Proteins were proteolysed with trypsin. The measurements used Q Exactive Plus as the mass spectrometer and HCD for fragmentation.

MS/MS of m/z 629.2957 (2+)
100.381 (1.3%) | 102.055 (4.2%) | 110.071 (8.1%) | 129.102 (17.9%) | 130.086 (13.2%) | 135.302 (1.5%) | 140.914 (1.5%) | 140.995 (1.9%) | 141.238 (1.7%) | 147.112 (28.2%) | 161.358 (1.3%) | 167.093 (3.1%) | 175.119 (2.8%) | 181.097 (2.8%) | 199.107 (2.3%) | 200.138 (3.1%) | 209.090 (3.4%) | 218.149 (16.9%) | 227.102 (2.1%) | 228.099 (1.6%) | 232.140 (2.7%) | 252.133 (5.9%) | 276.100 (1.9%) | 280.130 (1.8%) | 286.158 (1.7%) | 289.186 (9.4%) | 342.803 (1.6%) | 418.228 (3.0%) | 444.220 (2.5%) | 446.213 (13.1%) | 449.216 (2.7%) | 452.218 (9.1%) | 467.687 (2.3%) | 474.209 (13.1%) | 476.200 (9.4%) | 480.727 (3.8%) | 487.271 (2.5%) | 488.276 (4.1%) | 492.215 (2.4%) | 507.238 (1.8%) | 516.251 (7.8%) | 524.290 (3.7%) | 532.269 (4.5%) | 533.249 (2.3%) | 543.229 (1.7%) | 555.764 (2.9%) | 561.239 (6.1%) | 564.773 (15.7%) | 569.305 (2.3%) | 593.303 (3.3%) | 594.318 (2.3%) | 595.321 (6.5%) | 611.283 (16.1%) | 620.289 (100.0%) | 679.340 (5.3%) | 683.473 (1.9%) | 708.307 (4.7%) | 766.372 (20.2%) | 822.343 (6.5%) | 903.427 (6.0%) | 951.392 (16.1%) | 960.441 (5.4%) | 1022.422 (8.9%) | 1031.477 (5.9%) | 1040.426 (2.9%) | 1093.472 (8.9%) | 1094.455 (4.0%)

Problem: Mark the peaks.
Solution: {"a1": 102.055, "Imm-H": 110.071, "y1-H2O": 129.102, "y1-NH3": 130.086, "y1": 147.112, "a2": 199.107, "y2-H2O": 200.138, "b2-H2O": 209.090, "y2": 218.149, "b2": 227.102, "b3-H2O": 280.130, "y3": 289.186, "y4": 418.228, "y8^2": 452.218, "b5-H2O": 474.209, "b9-H2O^2": 476.200, "y9^2": 480.727, "b5": 492.215, "y10-H2O^2": 507.238, "y10^2": 516.251, "y5": 532.269, "y11-H2O^2": 555.764, "b6-H2O": 561.239, "y11^2": 564.773, "precursor-H2O^2": 620.289, "y6": 679.340, "b7-H2O": 708.307, "y7": 766.372, "b8-H2O": 822.343, "y8": 903.427, "b9-H2O": 951.392, "y9": 960.441, "b10-H2O": 1022.422, "y10": 1031.477, "b10": 1040.426, "b11-H2O": 1093.472, "b11-NH3": 1094.455}

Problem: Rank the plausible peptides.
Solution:
- EPAGHSFNEAAK [0.99]

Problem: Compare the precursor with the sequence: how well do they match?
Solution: Against the calculated m/z of 629.2966, the error is -1.4 ppm.

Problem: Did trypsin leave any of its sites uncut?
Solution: There are none.

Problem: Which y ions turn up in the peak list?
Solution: y1, y2, y3, y4, y5, y6, y7, y8, y9, y10 and y11.